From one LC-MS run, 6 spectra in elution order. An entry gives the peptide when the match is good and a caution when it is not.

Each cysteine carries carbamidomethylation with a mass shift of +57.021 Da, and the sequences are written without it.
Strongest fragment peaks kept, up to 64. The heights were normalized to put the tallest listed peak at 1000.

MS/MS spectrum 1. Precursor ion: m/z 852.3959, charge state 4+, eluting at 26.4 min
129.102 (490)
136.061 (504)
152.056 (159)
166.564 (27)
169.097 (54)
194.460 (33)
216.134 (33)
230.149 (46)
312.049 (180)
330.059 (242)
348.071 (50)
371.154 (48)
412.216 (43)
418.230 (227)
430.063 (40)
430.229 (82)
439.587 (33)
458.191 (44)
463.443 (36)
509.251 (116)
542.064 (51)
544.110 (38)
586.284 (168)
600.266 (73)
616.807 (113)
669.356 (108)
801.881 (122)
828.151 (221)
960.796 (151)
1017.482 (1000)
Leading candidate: KTEAPAAPAAQETKS[Phospho]DGAPASDSKPGSSEAAPSSK
Confidence: 40%
Close rivals: KTEAPAAPAAQET[Phospho]KSDGAPASDSKPGSSEAAPSSK (20%); something unlisted (40%)
The peaks do not settle the modification site.
Explained peaks (first sequence): 129.102 (y1-H2O); 169.097 (int. AP); 216.134 (y2-H2O); 230.149 (b2); 371.154 (int. PASD); 412.216 (b4-H2O); 418.230 (y4); 430.229 (b4); 458.191 (int. PASDS); 586.284 (int. PASDSK); 616.807 (y13 2+); 669.356 (b7); 801.881 (y17 2+); 1017.482 (y11)

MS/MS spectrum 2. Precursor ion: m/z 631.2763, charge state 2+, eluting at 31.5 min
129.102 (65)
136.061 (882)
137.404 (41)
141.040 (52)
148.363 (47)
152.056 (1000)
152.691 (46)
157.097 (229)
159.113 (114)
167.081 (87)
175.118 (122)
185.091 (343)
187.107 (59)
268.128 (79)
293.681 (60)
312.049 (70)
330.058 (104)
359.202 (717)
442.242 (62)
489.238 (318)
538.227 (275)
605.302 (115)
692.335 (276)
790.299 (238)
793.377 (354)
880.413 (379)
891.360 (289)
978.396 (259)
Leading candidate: VSPSTSYT[Phospho]PSR
Confidence: 98%
Calculated monoisotopic mass: 1260.5387 Da; Matched intensity: 63%
Explained peaks: 157.097 (int. SP-CO); 159.113 (a2); 167.081 (int. SP-H2O); 175.118 (y1); 185.091 (int. SP); 187.107 (b2); 359.202 (y3); 442.242 (y4-H3PO4); 489.238 (y9-H3PO4 2+); 538.227 (y9 2+); 605.302 (y5-H3PO4); 692.335 (y6-H3PO4); 790.299 (y6); 793.377 (y7-H3PO4); 880.413 (y8-H3PO4); 891.360 (y7); 978.396 (y8)

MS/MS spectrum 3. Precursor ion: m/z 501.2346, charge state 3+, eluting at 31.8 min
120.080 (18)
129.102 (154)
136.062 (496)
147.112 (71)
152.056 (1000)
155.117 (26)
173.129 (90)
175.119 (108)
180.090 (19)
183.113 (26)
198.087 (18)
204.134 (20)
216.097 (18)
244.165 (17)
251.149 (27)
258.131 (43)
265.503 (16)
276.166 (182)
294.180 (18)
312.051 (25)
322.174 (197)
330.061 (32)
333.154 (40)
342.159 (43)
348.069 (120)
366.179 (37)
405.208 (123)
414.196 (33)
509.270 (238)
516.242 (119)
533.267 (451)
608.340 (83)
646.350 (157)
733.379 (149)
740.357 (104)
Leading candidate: TKDSGS[Phospho]ISLQETR
Confidence: 35%
Close rivals: TKDS[Phospho]GSISLQETR (35%); T[Phospho]KDSGSISLQETR (25%)
The peaks do not settle the modification site.
Explained peaks (first sequence): 175.119 (y1); 258.131 (y4-H2O 2+); 276.166 (y2); 405.208 (y3); 414.196 (b4-H2O); 516.242 (y4-NH3); 533.267 (y4); 646.350 (y5); 733.379 (y6)

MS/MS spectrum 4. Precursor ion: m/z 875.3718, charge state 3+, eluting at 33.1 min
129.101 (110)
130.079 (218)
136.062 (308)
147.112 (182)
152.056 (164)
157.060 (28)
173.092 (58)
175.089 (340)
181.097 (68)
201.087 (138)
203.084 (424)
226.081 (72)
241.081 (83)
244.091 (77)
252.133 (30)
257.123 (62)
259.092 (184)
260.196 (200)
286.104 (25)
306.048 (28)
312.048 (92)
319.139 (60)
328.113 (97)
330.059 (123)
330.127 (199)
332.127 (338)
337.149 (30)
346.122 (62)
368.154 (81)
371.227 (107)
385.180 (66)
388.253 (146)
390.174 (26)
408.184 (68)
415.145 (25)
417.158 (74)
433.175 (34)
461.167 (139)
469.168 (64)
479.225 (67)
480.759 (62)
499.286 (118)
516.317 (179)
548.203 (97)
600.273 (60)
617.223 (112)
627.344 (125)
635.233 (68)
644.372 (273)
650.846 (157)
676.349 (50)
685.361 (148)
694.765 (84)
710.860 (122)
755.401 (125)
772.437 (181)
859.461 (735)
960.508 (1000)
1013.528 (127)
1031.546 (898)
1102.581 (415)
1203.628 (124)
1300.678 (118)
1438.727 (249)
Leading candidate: MAEESSSSSSSSS[Phospho]PTAATSQQQQLK
Confidence: 55%
Close rivals: MAEESSSSSSSS[Phospho]SPTAATSQQQQLK (10%); MAEESSSSSSS[Phospho]SSPTAATSQQQQLK (5%); MAEESSSS[Phospho]SSSSSPTAATSQQQQLK (5%); something unlisted (25%)
The peaks do not settle the modification site.
Explained peaks (first sequence): 129.101 (y1-H2O); 147.112 (y1); 173.092 (int. TA); 175.089 (a2); 201.087 (int. AE); 203.084 (b2); 241.081 (int. EE-H2O); 257.123 (int. QQ); 259.092 (int. EE); 260.196 (y2); 328.113 (int. EES-H2O); 330.127 (int. AEE); 332.127 (b3); 346.122 (int. EES); 371.227 (y3-NH3); 385.180 (int. QQQ); 388.253 (y3); 417.158 (int. AEES); 433.175 (a4); 461.167 (b4); 480.759 (y8 2+); 499.286 (y4-NH3); 516.317 (y4); 548.203 (b5); 617.223 (b6-H2O); 627.344 (y5-NH3); 635.233 (b6); 644.372 (y5); 650.846 (y12 2+); 685.361 (y13-H3PO4 2+); 755.401 (y6-NH3); 859.461 (y7); 960.508 (y8); 1013.528 (y9-H2O); 1031.546 (y9); 1102.581 (y10); 1203.628 (y11); 1300.678 (y12)

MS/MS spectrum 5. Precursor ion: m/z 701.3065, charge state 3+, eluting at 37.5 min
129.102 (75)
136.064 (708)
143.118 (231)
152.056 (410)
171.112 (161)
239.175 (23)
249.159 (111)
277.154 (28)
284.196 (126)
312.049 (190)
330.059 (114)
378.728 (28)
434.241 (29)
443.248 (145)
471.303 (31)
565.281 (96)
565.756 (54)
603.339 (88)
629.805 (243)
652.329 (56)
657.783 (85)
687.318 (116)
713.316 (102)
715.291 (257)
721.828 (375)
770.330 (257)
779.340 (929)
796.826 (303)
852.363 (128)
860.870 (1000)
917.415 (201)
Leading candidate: GLLYDS[Phospho]DEEDEERPARK
Confidence: 99%
Calculated monoisotopic mass: 2100.9001 Da; Matched intensity: 59%
Explained peaks: 129.102 (y1-H2O); 143.118 (a2); 171.112 (b2); 249.159 (int. LY-CO); 277.154 (int. LY); 284.196 (b3); 378.728 (y6 2+); 434.241 (y7-H2O 2+); 443.248 (y7 2+); 471.303 (y4); 565.281 (y9 2+); 629.805 (y10 2+); 687.318 (y11 2+); 721.828 (y12-H3PO4 2+); 779.340 (y13-H3PO4 2+); 860.870 (y14-H3PO4 2+); 917.415 (y15-H3PO4 2+)

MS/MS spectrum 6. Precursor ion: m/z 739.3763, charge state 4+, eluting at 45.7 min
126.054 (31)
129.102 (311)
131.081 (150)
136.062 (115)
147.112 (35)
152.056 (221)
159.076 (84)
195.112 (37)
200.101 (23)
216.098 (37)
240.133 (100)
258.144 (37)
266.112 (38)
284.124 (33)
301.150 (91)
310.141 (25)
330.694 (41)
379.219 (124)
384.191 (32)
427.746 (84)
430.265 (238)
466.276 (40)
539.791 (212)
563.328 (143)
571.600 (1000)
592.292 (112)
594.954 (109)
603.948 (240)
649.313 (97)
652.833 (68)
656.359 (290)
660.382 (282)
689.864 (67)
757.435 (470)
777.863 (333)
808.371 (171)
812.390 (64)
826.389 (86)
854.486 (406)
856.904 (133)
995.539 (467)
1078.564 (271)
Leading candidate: SAGAENPRPFS[Phospho]PPRAPPPPPPPPPPPPR
Confidence: 90%
Calculated monoisotopic mass: 2953.4752 Da; Matched intensity: 50%; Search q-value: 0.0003
Explained peaks: 131.081 (a2); 159.076 (b2); 195.112 (int. PP); 200.101 (int. AGA); 216.098 (b3); 330.694 (y6 2+); 379.219 (y7 2+); 427.746 (y8 2+); 466.276 (y4); 563.328 (y5); 571.600 (b16 3+); 603.948 (b17 3+); 660.382 (y6); 757.435 (y7); 808.371 (b15 2+); 854.486 (y8); 856.904 (b16 2+)

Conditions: Taxonomy: Homo sapiens. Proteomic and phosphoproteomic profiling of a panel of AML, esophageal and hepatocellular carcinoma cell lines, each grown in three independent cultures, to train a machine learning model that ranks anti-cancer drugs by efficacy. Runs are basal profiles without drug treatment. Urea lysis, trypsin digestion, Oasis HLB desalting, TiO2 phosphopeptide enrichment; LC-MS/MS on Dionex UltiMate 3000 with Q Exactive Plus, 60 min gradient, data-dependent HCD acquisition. Experimental condition: material: cancer cell line. Digested with trypsin. The instrument in this experiment was Q Exactive Plus.